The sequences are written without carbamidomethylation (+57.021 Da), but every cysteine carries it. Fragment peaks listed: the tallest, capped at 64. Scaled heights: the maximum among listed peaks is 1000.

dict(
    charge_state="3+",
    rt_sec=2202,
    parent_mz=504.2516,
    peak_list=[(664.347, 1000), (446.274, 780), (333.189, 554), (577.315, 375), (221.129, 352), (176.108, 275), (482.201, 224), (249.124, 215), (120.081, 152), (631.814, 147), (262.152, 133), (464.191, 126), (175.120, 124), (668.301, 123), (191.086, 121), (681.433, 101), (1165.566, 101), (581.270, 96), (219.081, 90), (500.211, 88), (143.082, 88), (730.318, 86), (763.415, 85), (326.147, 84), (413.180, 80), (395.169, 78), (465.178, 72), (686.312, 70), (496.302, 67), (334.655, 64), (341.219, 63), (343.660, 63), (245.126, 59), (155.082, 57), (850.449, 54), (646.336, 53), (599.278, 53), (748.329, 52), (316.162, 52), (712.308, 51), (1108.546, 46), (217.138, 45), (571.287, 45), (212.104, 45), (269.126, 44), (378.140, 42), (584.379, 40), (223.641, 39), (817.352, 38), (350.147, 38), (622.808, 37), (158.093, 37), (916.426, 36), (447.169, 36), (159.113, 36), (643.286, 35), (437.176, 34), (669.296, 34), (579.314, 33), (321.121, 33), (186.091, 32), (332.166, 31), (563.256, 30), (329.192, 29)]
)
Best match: FTPGGGGSSVSMIASR [0.99]
Formula: C63H103N19O22S
Calculated monoisotopic mass: 1509.7246 Da
Bond coverage: 11 of 15
From protein: Nuclear autoantigenic sperm protein (NASP, P49321)
Residues: 682-697
Identified fragments:
  175.120 y(1)
  262.152 y(2)
  333.189 y(3)
  446.274 y(4)
  223.641 y(4)++
  577.315 y(5)
  664.347 y(6)
  763.415 y(7)
  850.449 y(8)
  1108.546 y(12)
  1165.566 y(13)
  631.814 y(14)++
  249.124 b(2)
  748.329 b(9)
  158.093 y(1)-NH3
  245.126 y(2)-NH3
  316.162 y(3)-NH3
  646.336 y(6)-H2O
  622.808 y(14)-H2O++
  643.286 b(8)-H2O
  730.318 b(9)-H2O
  916.426 b(11)-H2O
  221.129 a(2)
  155.082 internal-PG
  191.086 internal-SM-CO
  212.104 internal-PGG
  219.081 internal-SM
  269.126 internal-PGGG
  326.147 internal-PGGGG
  332.166 internal-SMI
  413.180 internal-PGGGGS
  120.081 Imm-F

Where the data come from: The sample was taken from Homo sapiens. Fragmentation technique: HCD.